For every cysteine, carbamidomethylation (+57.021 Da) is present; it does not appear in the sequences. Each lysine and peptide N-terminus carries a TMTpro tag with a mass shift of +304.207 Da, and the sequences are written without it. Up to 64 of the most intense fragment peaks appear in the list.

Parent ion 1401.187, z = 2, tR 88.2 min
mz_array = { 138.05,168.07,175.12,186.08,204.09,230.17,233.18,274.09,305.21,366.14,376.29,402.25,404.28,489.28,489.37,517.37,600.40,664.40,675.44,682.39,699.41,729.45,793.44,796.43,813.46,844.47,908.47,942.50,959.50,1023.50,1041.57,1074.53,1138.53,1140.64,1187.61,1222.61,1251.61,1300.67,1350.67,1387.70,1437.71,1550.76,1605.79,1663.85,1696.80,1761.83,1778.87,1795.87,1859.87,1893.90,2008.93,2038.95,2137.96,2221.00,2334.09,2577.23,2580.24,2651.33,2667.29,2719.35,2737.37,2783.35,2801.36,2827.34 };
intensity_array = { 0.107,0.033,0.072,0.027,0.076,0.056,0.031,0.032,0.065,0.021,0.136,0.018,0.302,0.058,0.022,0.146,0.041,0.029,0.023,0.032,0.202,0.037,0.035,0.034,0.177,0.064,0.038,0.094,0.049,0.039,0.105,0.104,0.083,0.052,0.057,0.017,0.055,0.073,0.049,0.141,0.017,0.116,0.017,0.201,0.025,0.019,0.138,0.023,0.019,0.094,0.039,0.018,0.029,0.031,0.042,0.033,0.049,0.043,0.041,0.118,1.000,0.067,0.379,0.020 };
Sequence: VLM(+15.99)EDDDLYSCVVENPISQVR
Match confidence: very strong, 99%
Modifications: oxidation on M3; Share of listed intensity explained: 67%; Bond coverage: 18 of 20; From protein: Hepatic and glial cell adhesion molecule (Hepacam, A0A8I6B3X3); Protein's organism: Rattus norvegicus
Interpreted peaks:
- y1, 175.12
- intact tag, 305.21
- a1, 376.29
- y3, 402.25
- b1, 404.28
- y4, 489.28
- a2, 489.37
- b2, 517.37
- b3-CH4SO, 600.40
- b3, 664.40
- y6-NH3, 682.39
- y6, 699.41
- b4-CH4SO, 729.45
- b4, 793.44
- y7-NH3, 796.43
- y7, 813.46
- b5-CH4SO, 844.47
- b5, 908.47
- y8, 942.50
- b6-CH4SO, 959.50
- b6, 1023.50
- y9, 1041.57
- b7-CH4SO, 1074.53
- b7, 1138.53
- y10, 1140.64
- b8-CH4SO, 1187.61
- b8, 1251.61
- y11, 1300.67
- b9-CH4SO, 1350.67
- y12, 1387.70
- b10-CH4SO, 1437.71
- y13, 1550.76
- y14, 1663.85
- b12-CH4SO, 1696.80
- y15-NH3, 1761.83
- y15, 1778.87
- b13-CH4SO, 1795.87
- b13, 1859.87
- y16, 1893.90
- y17, 2008.93
- b15-CH4SO, 2038.95
- y18, 2137.96
- y19-CH4SO, 2221.00
- y20-CH4SO, 2334.09
- prec, 2801.36

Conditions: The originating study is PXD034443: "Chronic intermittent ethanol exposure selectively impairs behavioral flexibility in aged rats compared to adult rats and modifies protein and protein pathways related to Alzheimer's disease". The sample comes from Rattus norvegicus. Proteins were proteolysed with trypsin. These spectra were measured on Q Exactive HF.